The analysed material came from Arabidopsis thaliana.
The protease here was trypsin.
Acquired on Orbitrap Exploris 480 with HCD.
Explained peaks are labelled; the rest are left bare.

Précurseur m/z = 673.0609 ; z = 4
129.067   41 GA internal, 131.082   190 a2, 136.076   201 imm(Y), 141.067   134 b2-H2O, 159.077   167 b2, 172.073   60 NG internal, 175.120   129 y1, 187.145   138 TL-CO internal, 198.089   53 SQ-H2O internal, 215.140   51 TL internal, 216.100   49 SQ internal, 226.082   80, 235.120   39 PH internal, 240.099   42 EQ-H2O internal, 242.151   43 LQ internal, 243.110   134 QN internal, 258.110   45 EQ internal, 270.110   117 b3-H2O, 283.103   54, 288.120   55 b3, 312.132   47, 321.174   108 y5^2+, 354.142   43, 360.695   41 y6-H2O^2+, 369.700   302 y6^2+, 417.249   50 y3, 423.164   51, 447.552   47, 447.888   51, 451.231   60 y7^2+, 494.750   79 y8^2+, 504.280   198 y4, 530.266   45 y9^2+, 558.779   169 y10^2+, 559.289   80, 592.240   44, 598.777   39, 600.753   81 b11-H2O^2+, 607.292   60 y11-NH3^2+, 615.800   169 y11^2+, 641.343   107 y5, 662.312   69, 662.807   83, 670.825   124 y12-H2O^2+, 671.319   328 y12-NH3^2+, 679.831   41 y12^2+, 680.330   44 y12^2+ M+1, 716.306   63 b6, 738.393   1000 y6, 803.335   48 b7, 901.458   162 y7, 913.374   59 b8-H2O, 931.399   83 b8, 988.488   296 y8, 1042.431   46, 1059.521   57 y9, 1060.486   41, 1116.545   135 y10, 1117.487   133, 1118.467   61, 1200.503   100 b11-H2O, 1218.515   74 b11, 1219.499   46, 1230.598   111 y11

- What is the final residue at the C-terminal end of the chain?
  It is arginine (R).

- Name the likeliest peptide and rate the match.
  GTEQYHSQGETLQNGASYPHSLER, 0.99

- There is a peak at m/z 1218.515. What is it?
  Peak m/z 1218.515 -> b11: the first 11 residues (GTEQYHSQGET), charge 1+.

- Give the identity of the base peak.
  What appears at m/z 738.393 is y6, namely the last 6 residues (PHSLER), charge 1+.

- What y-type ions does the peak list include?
  y1, y3, y4, y5, y6, y7, y8, y9, y10, y11 and y12.